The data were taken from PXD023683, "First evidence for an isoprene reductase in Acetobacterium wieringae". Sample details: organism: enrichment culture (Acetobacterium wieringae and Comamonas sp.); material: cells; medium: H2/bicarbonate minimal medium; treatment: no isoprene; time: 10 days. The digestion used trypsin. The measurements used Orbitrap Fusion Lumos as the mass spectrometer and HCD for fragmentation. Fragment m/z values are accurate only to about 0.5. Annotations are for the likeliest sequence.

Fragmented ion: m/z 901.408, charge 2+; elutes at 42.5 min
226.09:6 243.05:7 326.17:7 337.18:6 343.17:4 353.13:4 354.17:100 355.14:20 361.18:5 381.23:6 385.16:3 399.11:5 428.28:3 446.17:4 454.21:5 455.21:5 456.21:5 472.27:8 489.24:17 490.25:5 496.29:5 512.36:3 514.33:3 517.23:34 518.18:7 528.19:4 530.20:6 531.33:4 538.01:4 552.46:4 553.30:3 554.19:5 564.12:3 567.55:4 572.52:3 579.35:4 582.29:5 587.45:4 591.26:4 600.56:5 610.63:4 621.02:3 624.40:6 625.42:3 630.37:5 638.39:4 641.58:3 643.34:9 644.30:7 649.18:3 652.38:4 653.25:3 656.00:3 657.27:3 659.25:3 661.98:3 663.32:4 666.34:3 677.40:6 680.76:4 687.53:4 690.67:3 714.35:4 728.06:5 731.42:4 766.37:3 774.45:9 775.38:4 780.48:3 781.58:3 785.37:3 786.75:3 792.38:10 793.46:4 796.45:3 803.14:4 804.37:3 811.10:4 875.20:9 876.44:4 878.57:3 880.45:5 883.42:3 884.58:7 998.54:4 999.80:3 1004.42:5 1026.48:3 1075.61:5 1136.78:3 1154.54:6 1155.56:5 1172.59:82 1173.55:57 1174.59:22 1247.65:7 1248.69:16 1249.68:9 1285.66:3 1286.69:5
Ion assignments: 226.09 b2+, 326.17 a3+, 337.18 b3-NH3+, 354.17 b3+, 355.14 b3+ iso1, 381.23 y3+, 489.24 a4+, 496.29 y4+, 517.23 b4+, 518.18 b4+ iso1, 630.37 b5+, 643.34 y5+, 774.45 y6+, 775.38 y6+ iso1, 1004.42 y8+, 1154.54 y10-H2O+, 1172.59 y10+, 1173.55 y10+ iso1, 1285.66 y11+
Peptide candidates:
1. [Gln->pyro-Glu]-QNQYIPAETMFDSFK (prob. 0.99)
PTMs: cyclisation to pyroglutamate on the N-terminus; Monoisotopic mass: 1800.8029 Da; Explained intensity: 51%; Cleavages seen: 9 of 14; Residues whose order the peaks leave open: Q1-N2, P6-A7, E8-T9, S13-K15